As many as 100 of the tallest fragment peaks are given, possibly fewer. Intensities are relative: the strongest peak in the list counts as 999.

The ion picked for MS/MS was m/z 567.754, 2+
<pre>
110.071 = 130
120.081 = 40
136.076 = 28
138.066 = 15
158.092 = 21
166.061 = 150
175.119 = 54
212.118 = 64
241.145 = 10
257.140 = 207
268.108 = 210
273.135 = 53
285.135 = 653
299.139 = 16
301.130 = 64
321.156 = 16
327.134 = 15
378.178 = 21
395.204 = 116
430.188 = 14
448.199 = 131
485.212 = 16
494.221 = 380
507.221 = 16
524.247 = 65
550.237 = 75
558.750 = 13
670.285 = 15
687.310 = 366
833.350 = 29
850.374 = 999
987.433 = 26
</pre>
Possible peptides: {"FHYYEGYR": "99%"}
Modifications: none | Formula: C55H67N13O14 | Monoisotopic mass: 1133.4930 Da | Bonds covered: 6 of 7 | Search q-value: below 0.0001 | Residues whose order the peaks leave open: G6-Y7
Peak labels: 110.071 [H immonium], 120.081 [F immonium], 136.076 [Y immonium], 158.092 [y1-NH3], 175.119 [y1], 257.140 [a2], 273.135 [internal-HY-CO], 285.135 [b2], 299.139 [internal-YY-CO], 301.130 [internal-HY], 321.156 [y2-NH3], 327.134 [internal-YY], 378.178 [y3-NH3], 395.204 [y3], 430.188 [b3-H2O], 448.199 [b3], 485.212 [y7-H2O++], 494.221 [y7++], 507.221 [y4-NH3], 524.247 [y4], 558.750 [precursor-H2O++], 670.285 [y5-NH3], 687.310 [y5], 833.350 [y6-NH3], 850.374 [y6], 987.433 [y7]

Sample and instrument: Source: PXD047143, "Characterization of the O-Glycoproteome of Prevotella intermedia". Source organism: Prevotella intermedia ATCC 25611 = DSM 20706. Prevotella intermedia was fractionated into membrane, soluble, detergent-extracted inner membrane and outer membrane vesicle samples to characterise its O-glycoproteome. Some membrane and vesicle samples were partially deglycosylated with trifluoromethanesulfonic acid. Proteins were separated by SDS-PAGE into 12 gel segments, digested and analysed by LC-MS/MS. Experimental condition: strain: ATCC 25611. Proteolysis was carried out with trypsin. Mass spectrometer: Orbitrap Fusion Lumos.